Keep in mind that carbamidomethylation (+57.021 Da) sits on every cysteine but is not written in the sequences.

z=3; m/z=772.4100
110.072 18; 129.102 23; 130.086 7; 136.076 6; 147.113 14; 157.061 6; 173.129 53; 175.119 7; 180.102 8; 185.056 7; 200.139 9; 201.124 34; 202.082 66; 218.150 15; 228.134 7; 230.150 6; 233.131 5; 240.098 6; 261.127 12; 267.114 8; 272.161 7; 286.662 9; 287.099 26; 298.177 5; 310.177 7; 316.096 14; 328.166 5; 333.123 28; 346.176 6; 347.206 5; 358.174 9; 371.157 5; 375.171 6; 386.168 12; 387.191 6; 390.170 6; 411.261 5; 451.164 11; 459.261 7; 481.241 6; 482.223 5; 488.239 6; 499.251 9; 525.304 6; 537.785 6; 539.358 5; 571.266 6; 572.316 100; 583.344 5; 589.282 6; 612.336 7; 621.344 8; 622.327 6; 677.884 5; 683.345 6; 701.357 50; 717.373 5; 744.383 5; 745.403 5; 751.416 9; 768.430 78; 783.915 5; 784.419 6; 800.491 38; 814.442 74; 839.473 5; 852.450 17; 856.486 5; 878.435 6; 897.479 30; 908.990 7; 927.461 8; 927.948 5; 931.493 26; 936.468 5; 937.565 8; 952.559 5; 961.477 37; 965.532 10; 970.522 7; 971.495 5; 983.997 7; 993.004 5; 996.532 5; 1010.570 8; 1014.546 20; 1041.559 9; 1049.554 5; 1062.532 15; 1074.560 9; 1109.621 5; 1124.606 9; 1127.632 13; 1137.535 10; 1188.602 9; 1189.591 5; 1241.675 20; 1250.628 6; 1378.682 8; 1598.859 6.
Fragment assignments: 175.119: y1 +R, 347.206: y3 +AT, 572.316: y5 +PQ, 286.662: y5++, 701.357: y6 +E, 961.477: y8 +M(+15.99)I, 481.241: y8++, 1074.560: y9 +I, 537.785: y9++, 1188.602: y10 +N, 751.416: y13++ +SLI, 1598.859: y14 +P, 201.124: b2 +SL, 272.161: b3 +A, 387.191: b4 +D, 488.239: b5 +T, 589.282: b6 +T, 717.373: b7 +K, 814.442: b8 +P, 1014.546: b10 +SL, 1127.632: b11 +I, 1241.675: b12 +N, 621.344: b12++, 677.884: b13++ +I, 683.345: y6-H2O, 897.479: y8-CH4SO, 1010.570: y9-CH4SO, 1124.606: y10-CH4SO, 1049.554: y19-NH3++, 571.266: b6-H2O, 996.532: b10-H2O, 1109.621: b11-H2O, 612.336: b12-H2O++, 173.129: a2, 200.139: int IN-CO, 228.134: int IN, 230.150: int TK, 233.131: int IM(+15.99)-CO, 261.127: int IM(+15.99), 298.177: int PSL, 375.171: int NIM(+15.99), 390.170: int M(+15.99)IE, 411.261: int PSLI, 525.304: int PSLIN
Best hit: SLADTTKPSLINIM(+15.99)IEPQATR
Assignment confidence: 90%
Modifications: oxidation on M14
Matched intensity: 50%
Protein: 2-hydroxyacyl-CoA lyase 1 (HACL1, Q9UJ83)
Protein's organism: Homo sapiens
Precursor neutral mass: 2314.208 Da
Order not fixed by the main ion series: S1-L2, S9-L10, M14-I15, P17-Q18, A19-T20

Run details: The sample originates from Homo sapiens. The technique used to fragment the peptides was HCD.